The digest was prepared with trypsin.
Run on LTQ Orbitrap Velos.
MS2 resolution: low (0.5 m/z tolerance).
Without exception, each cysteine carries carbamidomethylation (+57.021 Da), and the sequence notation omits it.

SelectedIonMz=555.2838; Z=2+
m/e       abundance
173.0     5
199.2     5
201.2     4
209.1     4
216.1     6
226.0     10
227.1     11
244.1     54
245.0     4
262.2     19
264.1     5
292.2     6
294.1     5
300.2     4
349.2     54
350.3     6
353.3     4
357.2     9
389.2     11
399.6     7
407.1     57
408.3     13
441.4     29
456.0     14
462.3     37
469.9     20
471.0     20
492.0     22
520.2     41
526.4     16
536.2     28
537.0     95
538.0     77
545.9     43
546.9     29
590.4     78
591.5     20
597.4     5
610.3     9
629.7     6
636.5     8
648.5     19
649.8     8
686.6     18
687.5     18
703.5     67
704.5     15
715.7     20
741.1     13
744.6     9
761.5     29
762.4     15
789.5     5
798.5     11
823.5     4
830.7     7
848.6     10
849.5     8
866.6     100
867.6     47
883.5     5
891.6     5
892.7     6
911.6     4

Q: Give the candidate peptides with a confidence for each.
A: DQYIQLSSR
How sure: 0.99
Next best: none

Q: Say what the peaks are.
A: 262.2 is y(2), 349.2 is y(3), 462.3 is y(4), 590.4 is y(5), 703.5 is y(6), 866.6 is y(7), 244.1 is b(2), 407.1 is b(3), 520.2 is b(4), 648.5 is b(5), 761.5 is b(6), 226.0 is b(2)-H2O, 227.1 is b(2)-NH3, 389.2 is b(3)-H2O, 216.1 is a(2), 848.6 is b(7) or y(7)-H2O, 545.9 is p-H2O++, 350.3 is y(3) M+1, 408.3 is b(3) M+1, 591.5 is y(5) M+1, 704.5 is y(6) M+1, 762.4 is b(6) M+1, 867.6 is y(7) M+1